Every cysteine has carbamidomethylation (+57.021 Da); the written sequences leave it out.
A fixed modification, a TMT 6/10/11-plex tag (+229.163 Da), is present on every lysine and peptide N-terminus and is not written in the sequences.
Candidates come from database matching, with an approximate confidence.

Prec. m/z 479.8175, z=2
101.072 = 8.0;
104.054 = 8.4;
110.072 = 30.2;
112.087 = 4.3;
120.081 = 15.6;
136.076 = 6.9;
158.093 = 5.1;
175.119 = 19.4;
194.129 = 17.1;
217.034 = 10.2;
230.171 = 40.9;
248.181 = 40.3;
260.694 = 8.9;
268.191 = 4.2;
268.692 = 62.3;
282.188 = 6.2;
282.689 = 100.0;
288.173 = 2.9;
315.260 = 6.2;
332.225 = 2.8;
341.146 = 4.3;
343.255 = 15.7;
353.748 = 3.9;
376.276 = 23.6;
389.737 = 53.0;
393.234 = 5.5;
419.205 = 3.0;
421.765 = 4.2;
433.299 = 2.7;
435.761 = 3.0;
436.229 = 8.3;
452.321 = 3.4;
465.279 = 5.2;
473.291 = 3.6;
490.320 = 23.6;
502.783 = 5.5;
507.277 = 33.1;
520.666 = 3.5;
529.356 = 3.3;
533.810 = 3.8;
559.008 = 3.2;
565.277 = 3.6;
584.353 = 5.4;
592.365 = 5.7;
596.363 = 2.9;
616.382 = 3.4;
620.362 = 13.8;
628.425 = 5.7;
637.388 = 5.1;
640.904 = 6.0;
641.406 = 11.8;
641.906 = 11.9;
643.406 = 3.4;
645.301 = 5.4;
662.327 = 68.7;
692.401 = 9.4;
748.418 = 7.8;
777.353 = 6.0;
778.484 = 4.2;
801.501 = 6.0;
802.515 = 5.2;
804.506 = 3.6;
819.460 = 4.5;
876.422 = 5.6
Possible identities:
1. LSVVVGR: 0.90
Observed mass: 957.620 Da
Stretches of unproven order: S2-V3, V5-G6
Peaks accounted for:
y1 +R: 175.12
y6: 616.38
b1 +L: 343.26
b3 +SV: 529.36
b4 +V: 628.43
y1-NH3: 158.09
a1: 315.26
imm(R-NH3): 112.09
intact tag: 230.17

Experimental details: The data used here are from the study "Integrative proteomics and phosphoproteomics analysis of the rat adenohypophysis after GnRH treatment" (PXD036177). Material from Rattus norvegicus was analysed. Sample conditions: material: adenohypophysis; multiplexed conditions: negative control and GnRH (gonadorelin) treated. The proteins underwent trypsin digestion. Instrument: Q Exactive HF, HCD.